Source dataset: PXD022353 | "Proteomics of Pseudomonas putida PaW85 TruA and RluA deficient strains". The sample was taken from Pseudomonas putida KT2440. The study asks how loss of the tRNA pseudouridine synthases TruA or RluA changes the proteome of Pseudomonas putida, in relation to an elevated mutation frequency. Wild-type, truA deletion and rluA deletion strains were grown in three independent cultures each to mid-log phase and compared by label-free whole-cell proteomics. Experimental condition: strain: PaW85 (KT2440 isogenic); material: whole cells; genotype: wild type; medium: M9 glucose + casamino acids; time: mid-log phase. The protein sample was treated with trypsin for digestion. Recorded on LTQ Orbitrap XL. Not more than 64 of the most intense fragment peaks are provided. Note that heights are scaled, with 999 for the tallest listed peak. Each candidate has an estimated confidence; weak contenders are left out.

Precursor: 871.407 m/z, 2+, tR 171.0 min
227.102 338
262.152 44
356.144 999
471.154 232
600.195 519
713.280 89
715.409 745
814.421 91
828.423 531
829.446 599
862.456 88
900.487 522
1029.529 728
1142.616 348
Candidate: C(+39.99)TPEELEANPATALSR
Probability correct: 35%
Runners-up: anything else, 65%
Annotation: y2 = 262.152, y7 = 715.409, y8 = 829.446, y9 = 900.487, y10 = 1029.529, y11 = 1142.616, b4 = 471.154, b5 = 600.195, b6 = 713.280, int PE = 227.102, int PEE = 356.144